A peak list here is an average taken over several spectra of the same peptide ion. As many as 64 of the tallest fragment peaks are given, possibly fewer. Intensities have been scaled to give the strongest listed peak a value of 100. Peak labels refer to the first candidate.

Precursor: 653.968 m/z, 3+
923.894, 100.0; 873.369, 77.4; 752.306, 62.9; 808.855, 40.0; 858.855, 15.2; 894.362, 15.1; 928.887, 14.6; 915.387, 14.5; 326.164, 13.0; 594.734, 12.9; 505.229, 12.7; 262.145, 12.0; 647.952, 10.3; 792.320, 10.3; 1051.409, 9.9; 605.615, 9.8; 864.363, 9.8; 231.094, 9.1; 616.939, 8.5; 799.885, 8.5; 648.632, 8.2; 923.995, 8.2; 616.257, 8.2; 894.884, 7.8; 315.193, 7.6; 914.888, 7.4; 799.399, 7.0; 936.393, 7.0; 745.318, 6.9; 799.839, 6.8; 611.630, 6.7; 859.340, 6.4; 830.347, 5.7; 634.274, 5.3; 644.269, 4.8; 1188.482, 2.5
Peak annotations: 262.145 = y2 +SR, 505.229 = y4 +QD, 634.274 = y5 +E, 936.393 = y8 +NST, 1051.409 = y9 +D, 1188.482 = y10 +H, 594.734 = y10(2+), 644.269 = y11(2+) +V, 752.306 = y13(2+) +SE, 808.855 = y14(2+) +I, 873.369 = y15(2+) +E, 923.894 = y16(2+) +T, 616.257 = y5-18, 799.839 = y14-18(2+), 864.363 = y15-18(2+), 914.888 = y16-18(2+), 915.387 = y16-17(2+), 326.164 = b3-18, 647.952 = precursor-18(3+), 231.094 = int TE
Potential peptides: {"ITEISEVHDNSTEQDSR": "99%"}
Mods: none; Theoretical neutral mass: 1958.8817 Da

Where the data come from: Organism: Zea mays. Fragmentation | CID.